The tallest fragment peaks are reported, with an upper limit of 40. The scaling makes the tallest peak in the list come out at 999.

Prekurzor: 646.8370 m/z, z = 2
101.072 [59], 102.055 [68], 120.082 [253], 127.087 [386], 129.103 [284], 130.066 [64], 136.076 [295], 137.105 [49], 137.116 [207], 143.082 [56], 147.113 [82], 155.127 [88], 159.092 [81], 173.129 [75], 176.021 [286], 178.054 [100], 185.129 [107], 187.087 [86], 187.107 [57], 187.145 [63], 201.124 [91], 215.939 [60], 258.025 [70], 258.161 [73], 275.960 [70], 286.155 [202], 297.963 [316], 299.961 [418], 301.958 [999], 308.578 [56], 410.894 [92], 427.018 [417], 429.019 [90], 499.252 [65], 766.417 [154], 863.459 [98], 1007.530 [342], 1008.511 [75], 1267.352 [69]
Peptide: VWSGPPAVGQER(+10.01)
Estimated confidence: 0.85
Modifications: a heavy SILAC label on R12 | Elemental formula: C51[13C]6H87N13[15N]4O17 | Theoretical neutral mass: 1291.6549 Da | Error: +3.6 ppm | Explained intensity: 19% | Bond coverage: 5 of 11 | Source protein: Rabenosyn-5 (RBSN, Q9H1K0) | Location: 599-610
Ion assignments: {"185.129": "y1", "499.252": "y4", "766.417": "y7", "863.459": "y8", "1007.530": "y10", "286.155": "b2", "258.161": "a2", "101.072": "Q immonium", "102.055": "E immonium", "159.092": "W immonium"}

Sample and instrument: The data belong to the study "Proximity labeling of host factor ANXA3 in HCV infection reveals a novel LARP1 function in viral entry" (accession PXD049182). Proteolysis: trypsin. How were the spectra acquired? On Q Exactive, using HCD.